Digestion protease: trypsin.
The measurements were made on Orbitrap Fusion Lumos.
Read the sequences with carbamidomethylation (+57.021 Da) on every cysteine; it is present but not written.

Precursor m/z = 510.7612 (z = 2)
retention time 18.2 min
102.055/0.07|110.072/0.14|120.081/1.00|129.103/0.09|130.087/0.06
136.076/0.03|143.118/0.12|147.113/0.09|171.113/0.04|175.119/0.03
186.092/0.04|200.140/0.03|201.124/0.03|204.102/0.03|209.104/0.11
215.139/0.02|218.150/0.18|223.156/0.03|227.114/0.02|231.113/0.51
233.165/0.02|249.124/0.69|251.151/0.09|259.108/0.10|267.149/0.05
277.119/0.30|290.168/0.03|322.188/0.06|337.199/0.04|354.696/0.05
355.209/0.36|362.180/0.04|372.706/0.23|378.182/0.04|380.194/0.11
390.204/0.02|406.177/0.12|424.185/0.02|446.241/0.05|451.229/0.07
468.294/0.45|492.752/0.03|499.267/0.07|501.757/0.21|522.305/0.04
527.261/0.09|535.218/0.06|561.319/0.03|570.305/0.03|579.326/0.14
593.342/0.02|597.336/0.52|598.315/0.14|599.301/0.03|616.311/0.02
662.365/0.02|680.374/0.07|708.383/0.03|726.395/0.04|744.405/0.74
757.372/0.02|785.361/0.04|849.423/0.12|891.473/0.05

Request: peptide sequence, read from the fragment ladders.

Precursor m/z 510.7612, charge 2+, neutral mass 1019.508 Da.

y ladder (C-terminus first), start = water + proton (19.018):
y1 147.113: +128.095 = K
y2 218.150: +71.037 = A
y3 355.209: +137.059 = H
y4 468.294: +113.085 = L/I
y5 597.336: +129.042 = E
y6 744.405: +147.069 = F
y7 891.473: +147.068 = F
Step from the final y ion to the whole peptide (MH+): 129.04 = E

b ions: N-terminus first, starting mass one proton (1.007):
b2 277.119: +276.112 = perhaps E + F (order unknown)
b3 424.185: +147.066 = F

The matching peptide is EFFELHAK; 1019.508 Da is its calculated mass. The ladders do not distinguish L from I.

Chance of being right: 0.99
Peak annotations:
102.055 → a1
110.072 → H immonium
120.081 → F immonium
129.103 → y1-H2O
130.087 → y1-NH3
147.113 → y1
200.140 → y2-H2O
201.124 → y2-NH3
209.104 → internal HA
218.150 → y2
223.156 → internal LH-CO
249.124 → a2
251.151 → internal LH
259.108 → b2-H2O
277.119 → b2
290.168 → y5-H2O(2+)
322.188 → internal LHA
337.199 → y3-H2O
355.209 → y3
362.180 → internal ELH-H2O
372.706 → y6(2+)
380.194 → internal ELH
390.204 → internal FEL
406.177 → b3-H2O
424.185 → b3
446.241 → y7(2+)
451.229 → internal ELHA
468.294 → y4
501.757 → p-H2O(2+)
527.261 → internal FELH
535.218 → b4-H2O
579.326 → y5-H2O
597.336 → y5
726.395 → y6-H2O
744.405 → y6
785.361 → b6-H2O
891.473 → y7